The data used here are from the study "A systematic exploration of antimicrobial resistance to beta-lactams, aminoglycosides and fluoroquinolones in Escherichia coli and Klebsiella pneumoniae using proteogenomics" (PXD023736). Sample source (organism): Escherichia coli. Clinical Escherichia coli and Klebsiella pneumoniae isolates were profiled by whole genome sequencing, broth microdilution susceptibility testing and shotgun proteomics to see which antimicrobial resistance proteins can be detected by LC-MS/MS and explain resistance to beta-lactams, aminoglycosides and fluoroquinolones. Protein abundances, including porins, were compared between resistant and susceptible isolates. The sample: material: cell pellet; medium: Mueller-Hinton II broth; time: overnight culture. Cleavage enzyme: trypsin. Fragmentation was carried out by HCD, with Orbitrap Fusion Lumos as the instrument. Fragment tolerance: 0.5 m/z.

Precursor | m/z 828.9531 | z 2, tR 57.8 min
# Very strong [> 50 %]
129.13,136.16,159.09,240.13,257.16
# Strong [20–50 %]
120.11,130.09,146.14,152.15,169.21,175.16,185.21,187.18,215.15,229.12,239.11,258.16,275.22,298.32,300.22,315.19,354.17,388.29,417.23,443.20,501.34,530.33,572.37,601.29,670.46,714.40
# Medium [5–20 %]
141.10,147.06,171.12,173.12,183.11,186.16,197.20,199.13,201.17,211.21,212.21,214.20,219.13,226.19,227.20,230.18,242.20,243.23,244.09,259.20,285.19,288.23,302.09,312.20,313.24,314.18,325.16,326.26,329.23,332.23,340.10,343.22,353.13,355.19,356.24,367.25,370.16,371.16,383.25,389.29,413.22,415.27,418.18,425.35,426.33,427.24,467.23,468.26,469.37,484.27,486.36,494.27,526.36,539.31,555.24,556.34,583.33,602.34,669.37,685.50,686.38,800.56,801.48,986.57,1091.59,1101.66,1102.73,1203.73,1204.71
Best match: SVQQIDWDLALIQK
P(correct): 0.99
Mods: none | Elemental formula: C75H121N19O23 | Calculated mass: 1655.8883 Da | Precursor error: +2.0 ppm | Matched intensity: 22% | Cleavages seen: 11 of 13 | Taxon: Escherichia coli | Precursor neutral mass: 1655.892 Da | Order not shown by the fragments: S1-V2, Q13-K14
Fragment ions: y2-H2O+ (257.16) | y1-H2O+ (129.13) | b2+ (187.18) | b3+ (315.19) | y4+ (501.34) | y2+ (275.22) | y3+ (388.29) | y5+ (572.37) | b4+ (443.20) | b2-H2O+ (169.21) | y9+ (1101.66) | y6+ (685.50) | y7+ (800.56) | y8+ (986.57) | b5-NH3+ (539.31) | b5+ (556.34) | a4+ (415.27)